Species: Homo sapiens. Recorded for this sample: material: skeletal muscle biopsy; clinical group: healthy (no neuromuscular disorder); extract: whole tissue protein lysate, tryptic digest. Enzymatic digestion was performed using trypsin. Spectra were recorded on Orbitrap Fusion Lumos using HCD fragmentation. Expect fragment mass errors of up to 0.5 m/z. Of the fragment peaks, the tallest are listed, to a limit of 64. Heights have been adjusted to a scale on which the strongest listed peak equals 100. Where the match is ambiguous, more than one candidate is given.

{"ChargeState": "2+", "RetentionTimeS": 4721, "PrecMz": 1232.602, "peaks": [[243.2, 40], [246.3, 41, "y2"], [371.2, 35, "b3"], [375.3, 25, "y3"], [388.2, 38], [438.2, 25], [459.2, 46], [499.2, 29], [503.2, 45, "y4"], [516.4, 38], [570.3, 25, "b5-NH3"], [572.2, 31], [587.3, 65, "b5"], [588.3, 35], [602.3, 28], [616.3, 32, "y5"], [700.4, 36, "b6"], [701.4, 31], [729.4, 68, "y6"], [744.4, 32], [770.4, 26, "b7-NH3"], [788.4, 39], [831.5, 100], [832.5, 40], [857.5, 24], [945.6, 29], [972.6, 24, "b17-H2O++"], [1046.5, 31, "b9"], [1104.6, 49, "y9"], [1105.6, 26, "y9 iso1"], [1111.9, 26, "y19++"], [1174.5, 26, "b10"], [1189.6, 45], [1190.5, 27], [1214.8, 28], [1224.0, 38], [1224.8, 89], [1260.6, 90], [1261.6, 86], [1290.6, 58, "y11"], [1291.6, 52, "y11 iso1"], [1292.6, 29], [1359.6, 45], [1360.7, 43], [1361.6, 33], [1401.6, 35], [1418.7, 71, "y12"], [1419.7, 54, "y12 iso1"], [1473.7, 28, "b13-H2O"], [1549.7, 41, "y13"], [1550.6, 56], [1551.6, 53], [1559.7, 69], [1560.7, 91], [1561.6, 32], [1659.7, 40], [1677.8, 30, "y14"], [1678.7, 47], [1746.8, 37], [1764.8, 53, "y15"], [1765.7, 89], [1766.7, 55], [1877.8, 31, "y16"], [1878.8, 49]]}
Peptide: KLETDISQMQGEMEDILQEAR
Estimated probability: 90%
Formula: C101H170N28O39S2
Share of listed intensity explained: 36%
Cleavages seen: 14 of 20
Protein: Myosin-2 (MYH2, Q9UKX2)
Species: Homo sapiens
Order taken from the database: K1-L2, T4-D5, G11-E12, M13-D15, A20-R21